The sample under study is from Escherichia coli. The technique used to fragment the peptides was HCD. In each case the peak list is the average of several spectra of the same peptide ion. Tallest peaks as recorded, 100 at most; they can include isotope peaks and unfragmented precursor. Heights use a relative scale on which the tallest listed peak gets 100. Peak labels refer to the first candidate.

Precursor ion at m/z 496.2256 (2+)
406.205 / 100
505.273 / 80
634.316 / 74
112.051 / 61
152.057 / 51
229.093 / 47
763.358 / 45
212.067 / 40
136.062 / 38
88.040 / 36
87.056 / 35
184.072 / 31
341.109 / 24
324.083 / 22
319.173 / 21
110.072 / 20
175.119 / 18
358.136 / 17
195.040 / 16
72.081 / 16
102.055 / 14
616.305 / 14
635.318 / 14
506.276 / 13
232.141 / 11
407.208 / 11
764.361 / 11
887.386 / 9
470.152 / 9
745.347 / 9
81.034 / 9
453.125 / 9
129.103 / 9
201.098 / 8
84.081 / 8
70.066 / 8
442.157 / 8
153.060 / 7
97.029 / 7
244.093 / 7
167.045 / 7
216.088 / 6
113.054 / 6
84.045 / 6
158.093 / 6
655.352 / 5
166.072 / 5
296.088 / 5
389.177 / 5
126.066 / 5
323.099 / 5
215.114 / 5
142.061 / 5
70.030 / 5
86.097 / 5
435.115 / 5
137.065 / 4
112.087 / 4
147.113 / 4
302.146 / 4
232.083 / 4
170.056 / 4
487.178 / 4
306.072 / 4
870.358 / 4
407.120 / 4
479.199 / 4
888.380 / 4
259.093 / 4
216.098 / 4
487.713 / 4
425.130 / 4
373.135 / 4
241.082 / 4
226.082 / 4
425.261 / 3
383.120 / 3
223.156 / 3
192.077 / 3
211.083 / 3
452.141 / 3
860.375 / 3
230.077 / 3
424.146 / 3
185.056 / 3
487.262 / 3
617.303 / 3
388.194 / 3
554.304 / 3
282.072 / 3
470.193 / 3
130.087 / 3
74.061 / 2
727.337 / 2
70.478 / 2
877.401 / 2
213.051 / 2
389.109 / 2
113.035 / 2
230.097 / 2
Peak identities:
* 175.119 = y1 +R
* 232.141 = y2 +G
* 319.173 = y3 +S
* 406.205 = y4 +S
* 505.273 = y5 +V
* 634.316 = y6 +E
* 763.358 = y7 +E
* 877.401 = y8 +N
* 229.093 = b2 +NN
* 358.136 = b3 +E
* 487.178 = b4 +E
* 158.093 = y1-NH3
* 215.114 = y2-NH3
* 302.146 = y3-NH3
* 388.194 = y4-H2O
* 389.177 = y4-NH3
* 487.262 = y5-H2O
* 616.305 = y6-H2O
* 745.347 = y7-H2O
* 860.375 = y8-NH3
* 211.083 = b2-H2O
* 212.067 = b2-NH3
* 341.109 = b3-NH3
* 470.152 = b4-NH3
* 87.056 = a1
* 201.098 = a2
* 487.713 = parent-NH3++
* 216.098 = internal NE-CO
* 226.082 = internal NE-H2O
* 241.082 = internal EE-H2O
* 244.093 = internal NE
* 259.093 = internal EE
* 373.135 = internal NEE
* 72.081 = V immonium
* 84.045 = E-H2O immonium
* 102.055 = E immonium
* 112.087 = R-NH3 immonium
* 230.097 = b2 isotope
* 407.208 = y4 isotope
* 506.276 = y5 isotope
* 617.303 = y6-H2O isotope
* 635.318 = y6 isotope
* 764.361 = y7 isotope
Sequence: NNEEVSSGR
Match confidence: confident
Modified residues: none; Calculated monoisotopic mass: 990.4367 Da; Taxon: Escherichia coli; Residues whose order the peaks leave open: none